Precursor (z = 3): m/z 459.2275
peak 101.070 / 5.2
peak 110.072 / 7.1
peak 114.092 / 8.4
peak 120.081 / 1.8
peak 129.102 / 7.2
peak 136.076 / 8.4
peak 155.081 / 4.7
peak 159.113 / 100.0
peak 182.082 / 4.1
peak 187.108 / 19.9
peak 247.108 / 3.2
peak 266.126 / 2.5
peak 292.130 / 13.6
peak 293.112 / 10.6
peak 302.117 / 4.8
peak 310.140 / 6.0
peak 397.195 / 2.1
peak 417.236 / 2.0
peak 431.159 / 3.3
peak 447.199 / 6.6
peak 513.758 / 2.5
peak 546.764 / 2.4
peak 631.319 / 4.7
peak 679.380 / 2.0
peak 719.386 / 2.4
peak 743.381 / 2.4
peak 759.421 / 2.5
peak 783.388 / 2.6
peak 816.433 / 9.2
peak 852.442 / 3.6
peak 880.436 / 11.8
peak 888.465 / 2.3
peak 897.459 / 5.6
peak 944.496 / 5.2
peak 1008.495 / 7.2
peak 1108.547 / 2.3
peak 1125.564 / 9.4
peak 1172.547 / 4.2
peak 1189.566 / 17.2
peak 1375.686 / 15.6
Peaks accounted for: imm. Q (101.070) | imm. H (110.072) | imm. Y (136.076) | PG internal (155.081) | a2+ (159.113) | y1+ (182.082) | b2+ (187.108) | HQ internal (266.126) | y2-H2O+ (292.130) | y2-NH3+ (293.112) | PGM(ox) internal (302.117) | y2+ (310.140) | y10+++ (397.195) | PGM(ox)E internal (431.159) | y3+ (447.199) | y9++ (546.764) | y5+ (631.319) | y6+ (759.421) | y7+ (888.465) | y10-CH4SO+ (1125.564) | y10-NH3+ (1172.547) | y10+ (1189.566)
Shortlist:
  SVPGM(ox)EKALHQY	firm
Modifications: oxidation on M5 | Formula: C60H94N16O19S | Precursor error: +0.4 ppm | Bonds covered: 8 of 11 | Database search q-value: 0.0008 | Measured neutral mass: 1374.661 Da | Order not shown by the fragments: S1-V2, G4-M5, A8-L9

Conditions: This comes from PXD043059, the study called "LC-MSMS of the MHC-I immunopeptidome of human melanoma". Sample organism: Homo sapiens. Conditions of this sample: extract: MHC class I immunoprecipitated peptides. No protease step here; the peptides were measured undigested. Run on orbitrap.